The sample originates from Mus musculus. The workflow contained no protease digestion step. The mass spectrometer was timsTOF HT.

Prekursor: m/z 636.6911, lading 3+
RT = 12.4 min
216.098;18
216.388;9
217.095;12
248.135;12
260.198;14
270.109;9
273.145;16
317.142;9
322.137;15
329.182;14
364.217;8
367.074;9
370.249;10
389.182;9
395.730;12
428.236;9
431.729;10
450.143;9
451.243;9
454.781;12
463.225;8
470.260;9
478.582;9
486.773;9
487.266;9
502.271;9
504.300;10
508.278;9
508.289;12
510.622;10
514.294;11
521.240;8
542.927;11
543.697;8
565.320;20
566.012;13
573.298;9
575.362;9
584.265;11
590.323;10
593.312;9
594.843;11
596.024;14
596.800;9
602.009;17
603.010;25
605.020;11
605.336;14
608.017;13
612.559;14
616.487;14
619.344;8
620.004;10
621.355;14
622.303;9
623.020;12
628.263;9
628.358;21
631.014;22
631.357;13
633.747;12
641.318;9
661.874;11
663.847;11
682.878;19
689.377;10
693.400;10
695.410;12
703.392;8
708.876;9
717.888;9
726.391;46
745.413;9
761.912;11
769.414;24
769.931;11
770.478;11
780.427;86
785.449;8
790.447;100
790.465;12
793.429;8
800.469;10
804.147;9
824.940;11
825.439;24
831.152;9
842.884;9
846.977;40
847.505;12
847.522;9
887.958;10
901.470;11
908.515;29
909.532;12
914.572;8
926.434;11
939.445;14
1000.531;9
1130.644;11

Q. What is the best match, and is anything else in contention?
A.
  SQIKSQTQVKSYAAQLK | 0.99

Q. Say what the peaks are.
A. {"216.10": "b2+", "260.20": "y2+", "329.18": "b3+", "451.24": "b8++", "504.30": "y9++", "631.01": "prec-NH3+++", "682.88": "y12++", "693.40": "y6+", "717.89": "y13-NH3++", "726.39": "y13++", "780.43": "y7+", "790.45": "y14++", "824.94": "b15++", "846.98": "y15++", "901.47": "b8+", "908.52": "y8+", "1000.53": "b9+"}